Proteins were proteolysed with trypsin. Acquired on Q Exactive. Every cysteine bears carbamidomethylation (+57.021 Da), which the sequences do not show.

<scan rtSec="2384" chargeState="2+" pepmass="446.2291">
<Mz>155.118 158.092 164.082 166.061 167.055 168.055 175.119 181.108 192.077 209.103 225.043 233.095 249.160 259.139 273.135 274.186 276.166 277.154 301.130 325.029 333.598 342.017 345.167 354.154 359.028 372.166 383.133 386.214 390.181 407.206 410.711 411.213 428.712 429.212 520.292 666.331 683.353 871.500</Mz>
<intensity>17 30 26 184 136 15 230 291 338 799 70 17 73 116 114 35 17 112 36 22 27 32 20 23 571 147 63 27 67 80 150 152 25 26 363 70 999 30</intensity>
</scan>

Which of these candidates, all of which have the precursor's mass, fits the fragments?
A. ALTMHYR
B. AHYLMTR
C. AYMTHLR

B, that is, AHYLMTR. The matched b and y ions number 2 for A, 8 for B and 2 for C.

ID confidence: high
Marked peaks: 158.092 -> y1-NH3 | 175.119 -> y1 | 181.108 -> a2 | 209.103 -> b2 | 233.095 -> internal MT | 249.160 -> internal YL-CO | 259.139 -> y2-NH3 | 273.135 -> internal HY-CO | 276.166 -> y2 | 277.154 -> internal YL | 301.130 -> internal HY | 354.154 -> b3-H2O | 372.166 -> b3 | 390.181 -> y3-NH3 | 407.206 -> y3 | 410.711 -> y6^2 | 411.213 -> y6^2 iso1 | 520.292 -> y4 | 666.331 -> y5-NH3 | 683.353 -> y5